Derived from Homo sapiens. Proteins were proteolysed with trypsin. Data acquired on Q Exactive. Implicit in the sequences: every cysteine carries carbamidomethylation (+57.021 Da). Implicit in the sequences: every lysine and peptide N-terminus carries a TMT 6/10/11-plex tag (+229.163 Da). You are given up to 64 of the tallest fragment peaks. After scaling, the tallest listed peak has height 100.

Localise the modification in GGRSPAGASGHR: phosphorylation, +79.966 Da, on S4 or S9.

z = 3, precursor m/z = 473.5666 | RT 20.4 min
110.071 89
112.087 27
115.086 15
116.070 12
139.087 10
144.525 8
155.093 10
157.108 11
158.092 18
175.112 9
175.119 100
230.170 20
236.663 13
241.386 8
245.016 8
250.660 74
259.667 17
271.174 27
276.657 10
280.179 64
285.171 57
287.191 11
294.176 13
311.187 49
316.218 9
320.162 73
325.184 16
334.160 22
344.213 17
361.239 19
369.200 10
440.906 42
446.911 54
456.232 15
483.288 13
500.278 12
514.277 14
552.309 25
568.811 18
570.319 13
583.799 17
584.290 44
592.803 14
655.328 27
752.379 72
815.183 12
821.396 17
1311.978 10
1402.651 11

S4 is the site: GGRS[Phospho]PAGASGHR. ion(s): y6+ at 584.290, y7+ at 655.328 and y8+ at 752.379 | fits: S4 | does not fit: S9.

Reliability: 0.99
Assigned peaks: 175.119 = y1+; 369.200 = y3+; 456.232 = y4+; 584.290 = y6+; 655.328 = y7+; 752.379 = y8+; 287.191 = b1+; 344.213 = b2+; 250.660 = b3++; 334.160 = b4++; 157.108 = y1-H2O+; 158.092 = y1-NH3+; 821.396 = y9-H3PO4+; 483.288 = b3-NH3+; 285.171 = b4-H3PO4++; 316.218 = a2+; 440.906 = precursor-H3PO4+++; 110.071 = immonium H; 112.087 = immonium R-NH3; 230.170 = whole tag